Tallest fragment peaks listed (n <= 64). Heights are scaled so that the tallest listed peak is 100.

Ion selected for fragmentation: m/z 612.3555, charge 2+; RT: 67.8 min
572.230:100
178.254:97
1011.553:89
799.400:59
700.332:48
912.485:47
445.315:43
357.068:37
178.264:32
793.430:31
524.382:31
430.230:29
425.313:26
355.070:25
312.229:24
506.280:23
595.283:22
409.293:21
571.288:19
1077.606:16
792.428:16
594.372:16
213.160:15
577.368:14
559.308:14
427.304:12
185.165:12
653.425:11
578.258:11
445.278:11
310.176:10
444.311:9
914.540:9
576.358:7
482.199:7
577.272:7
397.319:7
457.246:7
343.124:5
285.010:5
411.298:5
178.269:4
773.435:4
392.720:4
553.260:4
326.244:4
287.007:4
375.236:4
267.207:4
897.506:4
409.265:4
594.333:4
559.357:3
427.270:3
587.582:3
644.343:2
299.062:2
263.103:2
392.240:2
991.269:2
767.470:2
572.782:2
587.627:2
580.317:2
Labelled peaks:
- y(2), 310.176
- y(3), 457.246
- y(4), 571.288
- y(5), 700.332
- y(6), 799.400
- y(7), 912.485
- y(8), 1011.553
- y(8)^2+, 506.280
- b(2), 213.160
- b(3), 312.229
- b(4), 425.313
- b(5), 524.382
- b(6), 653.425
- b(7), 767.470
- b(8), 914.540
- b(9), 1077.606
- b(8)-17, 897.506
- a(2), 185.165
- a(4), 397.319
- int(IVL), 326.244
Match: VIVLVENFYK
P(correct): 0.99
Alternatives: none close
PTMs: none
Chemical formula: C60H94N12O15
Theoretical neutral mass: 1222.6962 Da
Precursor mass error: +0.2 ppm
Share of listed intensity explained: 42%
Bonds covered: 8 of 9
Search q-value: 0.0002
Taxon: Homo sapiens
Precursor neutral mass: 1222.696 Da
Order not shown by the fragments: V1-I2

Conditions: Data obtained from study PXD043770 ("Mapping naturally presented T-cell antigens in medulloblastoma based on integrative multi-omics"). Material from Homo sapiens was analysed. Experimental condition: material: brain tumor tissue; clinical group: medulloblastoma; extract: HLA class I immunoprecipitation (W6/32). Enzyme field: none; sample not digested. Peptides were fragmented with CID and the spectra were recorded on Orbitrap Fusion Lumos.